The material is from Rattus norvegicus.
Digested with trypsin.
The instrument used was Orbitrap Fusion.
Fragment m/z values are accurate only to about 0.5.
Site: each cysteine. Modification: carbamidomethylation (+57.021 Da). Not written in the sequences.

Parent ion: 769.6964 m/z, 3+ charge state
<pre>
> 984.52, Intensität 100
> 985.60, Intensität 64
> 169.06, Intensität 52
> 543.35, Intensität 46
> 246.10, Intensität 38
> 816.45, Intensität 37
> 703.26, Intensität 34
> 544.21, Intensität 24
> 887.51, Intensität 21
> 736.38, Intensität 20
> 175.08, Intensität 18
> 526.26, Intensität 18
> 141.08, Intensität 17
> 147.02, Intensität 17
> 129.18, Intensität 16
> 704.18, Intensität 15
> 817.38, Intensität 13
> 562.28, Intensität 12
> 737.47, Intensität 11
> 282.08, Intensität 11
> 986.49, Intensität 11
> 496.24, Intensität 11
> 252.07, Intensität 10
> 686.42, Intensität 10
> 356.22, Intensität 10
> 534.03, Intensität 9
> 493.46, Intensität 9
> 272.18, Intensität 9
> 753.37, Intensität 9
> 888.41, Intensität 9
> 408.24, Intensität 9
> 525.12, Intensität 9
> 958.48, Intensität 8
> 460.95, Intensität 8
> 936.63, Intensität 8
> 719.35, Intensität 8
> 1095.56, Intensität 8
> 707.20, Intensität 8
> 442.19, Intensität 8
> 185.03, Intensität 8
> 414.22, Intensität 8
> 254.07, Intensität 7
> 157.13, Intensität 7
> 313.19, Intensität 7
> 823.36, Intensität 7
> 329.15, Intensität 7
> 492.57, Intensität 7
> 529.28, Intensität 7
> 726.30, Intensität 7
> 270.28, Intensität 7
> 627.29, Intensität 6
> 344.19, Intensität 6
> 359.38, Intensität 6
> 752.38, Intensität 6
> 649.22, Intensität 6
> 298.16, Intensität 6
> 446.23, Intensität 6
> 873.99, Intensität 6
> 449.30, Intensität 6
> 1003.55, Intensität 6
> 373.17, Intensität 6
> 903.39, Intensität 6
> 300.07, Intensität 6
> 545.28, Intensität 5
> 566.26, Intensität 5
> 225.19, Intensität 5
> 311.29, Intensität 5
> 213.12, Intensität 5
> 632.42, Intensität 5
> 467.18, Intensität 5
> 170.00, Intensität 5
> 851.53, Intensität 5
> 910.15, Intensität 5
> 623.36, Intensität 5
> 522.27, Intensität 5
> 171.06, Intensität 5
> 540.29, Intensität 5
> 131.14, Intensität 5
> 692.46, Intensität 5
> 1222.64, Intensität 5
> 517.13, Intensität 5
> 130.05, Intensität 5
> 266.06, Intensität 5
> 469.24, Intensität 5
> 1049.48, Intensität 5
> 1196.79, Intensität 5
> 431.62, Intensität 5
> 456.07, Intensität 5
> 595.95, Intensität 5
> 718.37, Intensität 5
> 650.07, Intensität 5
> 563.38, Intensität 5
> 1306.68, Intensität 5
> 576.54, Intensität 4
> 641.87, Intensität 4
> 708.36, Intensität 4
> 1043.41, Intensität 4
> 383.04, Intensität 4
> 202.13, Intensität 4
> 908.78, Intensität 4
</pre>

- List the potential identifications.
  SSPVNNHSSPSQTPALCPAEAR (confidence 99%)

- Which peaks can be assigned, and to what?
  246.10 (y2); 446.23 (y4); 543.35 (y5); 703.26 (y6); 816.45 (y7); 887.51 (y8); 984.52 (y9); 272.18 (b3); 736.38 (b7); 823.36 (b8); 1222.64 (b12); 526.26 (y5-NH3); 718.37 (b7-H2O); 719.35 (b7-NH3); 147.02 (a2); 175.08 (b2 or y1); 704.18 (y6 isotope); 737.47 (b7 isotope); 817.38 (y7 isotope); 888.41 (y8 isotope); 985.60 (y9 isotope)